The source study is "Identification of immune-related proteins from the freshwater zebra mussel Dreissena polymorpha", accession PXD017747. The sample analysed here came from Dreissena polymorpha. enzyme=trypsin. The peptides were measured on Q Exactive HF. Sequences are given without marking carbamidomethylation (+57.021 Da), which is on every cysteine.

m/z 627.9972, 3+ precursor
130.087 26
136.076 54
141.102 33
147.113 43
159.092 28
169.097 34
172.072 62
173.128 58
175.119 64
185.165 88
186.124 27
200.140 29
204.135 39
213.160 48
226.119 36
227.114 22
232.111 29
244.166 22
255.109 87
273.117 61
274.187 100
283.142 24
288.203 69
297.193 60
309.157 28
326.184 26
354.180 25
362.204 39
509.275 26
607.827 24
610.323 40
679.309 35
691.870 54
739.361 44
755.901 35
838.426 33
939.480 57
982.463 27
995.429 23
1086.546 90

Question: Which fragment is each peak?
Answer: 130.087 = y1-NH3; 141.102 = AP-CO internal; 147.113 = y1; 169.097 = AP internal; 172.072 = b2; 186.124 = y2-H2O; 200.140 = AK internal; 204.135 = y2; 226.119 = GAP internal; 255.109 = b3-H2O; 273.117 = b3; 297.193 = PAK internal; 354.180 = b4-H2O; 362.204 = y4; 509.275 = y5; 607.827 = y11++; 610.323 = y6; 691.870 = y13++; 739.361 = y7; 755.901 = y15++; 838.426 = y8; 939.480 = y9; 1086.546 = y10

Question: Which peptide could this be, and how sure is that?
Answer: GNTVGAPAKFTVETFSAGK - almost certain

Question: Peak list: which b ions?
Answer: b2 and b3.

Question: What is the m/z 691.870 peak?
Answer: The peak at m/z 691.870 is the ion y13++, which here means the last 13 residues (PAKFTVETFSAGK), charge 2+.

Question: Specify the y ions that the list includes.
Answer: y1, y2, y4, y5, y6, y7, y8, y9, y10, y11, y13 and y15.

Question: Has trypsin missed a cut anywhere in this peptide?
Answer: Yes, 1: after K9.